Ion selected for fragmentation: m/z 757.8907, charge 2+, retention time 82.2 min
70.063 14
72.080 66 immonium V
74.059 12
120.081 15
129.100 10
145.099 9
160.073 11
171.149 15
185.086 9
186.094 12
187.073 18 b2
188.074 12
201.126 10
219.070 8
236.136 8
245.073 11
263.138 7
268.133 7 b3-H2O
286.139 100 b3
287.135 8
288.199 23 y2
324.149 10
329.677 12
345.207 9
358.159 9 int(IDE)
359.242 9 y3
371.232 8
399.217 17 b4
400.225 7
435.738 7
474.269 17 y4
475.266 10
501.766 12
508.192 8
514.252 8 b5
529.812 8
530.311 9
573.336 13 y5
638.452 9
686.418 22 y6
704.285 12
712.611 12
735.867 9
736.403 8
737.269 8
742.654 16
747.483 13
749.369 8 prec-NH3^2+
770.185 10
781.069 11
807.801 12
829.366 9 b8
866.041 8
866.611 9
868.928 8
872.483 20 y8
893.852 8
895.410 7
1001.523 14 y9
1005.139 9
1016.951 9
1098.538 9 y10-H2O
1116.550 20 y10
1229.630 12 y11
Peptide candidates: {"GEVIDEDALVDALR": "almost certain, 99%"}
Modified residues: none
Formula: C64H107N17O25
Matched intensity: 47%
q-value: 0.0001
Taxon: Haloferax mediterranei
Measured neutral mass: 1513.767 Da
Stretches of unproven order: G1-E2, D7-A8, L13-R14

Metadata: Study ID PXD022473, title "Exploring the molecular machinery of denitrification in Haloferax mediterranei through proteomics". Origin (species): Haloferax mediterranei ATCC 33500. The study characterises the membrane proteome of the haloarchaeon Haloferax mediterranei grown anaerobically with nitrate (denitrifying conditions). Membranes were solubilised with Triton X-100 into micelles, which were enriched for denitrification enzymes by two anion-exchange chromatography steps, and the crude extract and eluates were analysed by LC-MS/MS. The sample: strain: R-4 (ATCC 33500); material: membrane fraction (detergent micelles); genotype: wild type; treatment: anaerobic with 50 mM nitrate (denitrifying); time: 6 days anaerobic incubation; medium: 20% salt water with 0.5% yeast extract; extract: Triton X-100 solubilised membrane proteins; method: reversed-phase peptide LC, positive ESI QTOF, Auto MS/MS. The enzyme used for digestion was trypsin. MS2 fragmentation method: CID.